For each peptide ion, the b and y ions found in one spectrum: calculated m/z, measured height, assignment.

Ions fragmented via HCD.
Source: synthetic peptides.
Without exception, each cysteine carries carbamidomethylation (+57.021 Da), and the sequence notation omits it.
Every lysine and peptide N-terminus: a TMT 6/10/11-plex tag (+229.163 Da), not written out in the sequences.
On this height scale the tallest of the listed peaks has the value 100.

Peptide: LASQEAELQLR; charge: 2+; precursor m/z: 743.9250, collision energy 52
175.119 100 y1
288.203 15 y2
343.254 74 b1
414.291 45 b2
416.262 4 y3
501.323 29 b3
529.346 9 y4
629.382 27 b4
658.388 1 y5
729.425 4 y6
758.425 29 b5
829.462 10 b6
958.504 4 b7

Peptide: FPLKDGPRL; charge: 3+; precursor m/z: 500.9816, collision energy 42
132.102 3 y1
288.203 1 y2
377.239 48 b1
385.256 3 y3
442.277 100 y4
457.785 2 y6^2
472.820 13 b4^2
474.291 4 b2
514.327 1 y7^2
530.334 68 b5^2
557.304 3 y5
558.845 20 b6^2
562.853 22 y8^2
587.375 5 b3
607.371 5 b7^2
1124.699 2 y8

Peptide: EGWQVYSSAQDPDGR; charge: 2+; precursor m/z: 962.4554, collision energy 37
175.119 9 y1
232.140 92 y2
347.167 3 y3
359.213 17 b1
416.234 13 b2
444.220 100 y4
602.314 14 b3
730.372 36 b4
829.441 21 b5
845.375 4 y8
932.407 6 y9
992.504 13 b6
1079.536 5 b7
1095.470 7 y10
1166.568 5 b8
1194.539 5 y11
1237.605 3 b9
1322.597 3 y12
1365.664 3 b10
1480.691 14 b11
1565.698 4 y14

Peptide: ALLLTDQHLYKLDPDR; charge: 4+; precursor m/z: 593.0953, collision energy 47
175.119 68 y1
290.146 3 y2
301.207 43 b1
387.199 100 y3
414.291 69 b2
486.787 1 y6^2
502.226 1 y4
527.375 57 b3
568.319 4 y7^2
615.310 1 y5
624.861 3 y8^2
640.460 15 b4
741.507 3 b5
856.534 11 b6
984.593 2 b7

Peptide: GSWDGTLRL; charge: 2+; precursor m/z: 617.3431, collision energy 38
132.102 4 y1
287.192 9 b1
288.203 6 y2
374.224 12 b2
401.287 4 y3
502.335 1 y4
551.796 27 b8^2
559.356 100 y5
560.303 13 b3
674.383 4 y6
675.330 96 b4
732.351 18 b5
833.399 36 b6
860.462 4 y7
946.483 11 b7
947.495 8 y8

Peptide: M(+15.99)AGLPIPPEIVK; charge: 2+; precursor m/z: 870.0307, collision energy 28
376.276 23 y1
377.206 12 b1
448.243 9 b2
456.292 5 y6^2
475.344 9 y2
505.264 8 b3
588.428 8 y3
618.348 72 b4
715.401 2 b5
814.524 6 y5
828.485 70 b6
911.576 100 y6
1024.660 2 y7
1121.713 44 y8
1151.633 2 b9
1264.717 2 b10
1291.819 3 y10
1362.856 3 y11
1363.786 3 b11

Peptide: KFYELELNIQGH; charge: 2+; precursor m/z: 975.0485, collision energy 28
156.077 57 y1
213.098 59 y2
341.157 45 y3
454.241 19 y4
568.284 16 y5
587.428 12 b1
634.868 17 b6^2
681.368 15 y6
691.410 22 b7^2
734.497 6 b2
748.432 100 b8^2
804.974 62 b9^2
810.410 6 y7
869.003 68 b10^2
897.514 70 b11^2
923.495 5 y8
1026.602 12 b4
1052.537 2 y9
1139.687 10 b5
1215.600 1 y10
1268.729 21 b6
1362.669 2 y11
1381.813 13 b7
1495.856 19 b8
1608.940 16 b9
1736.999 11 b10
1794.020 7 b11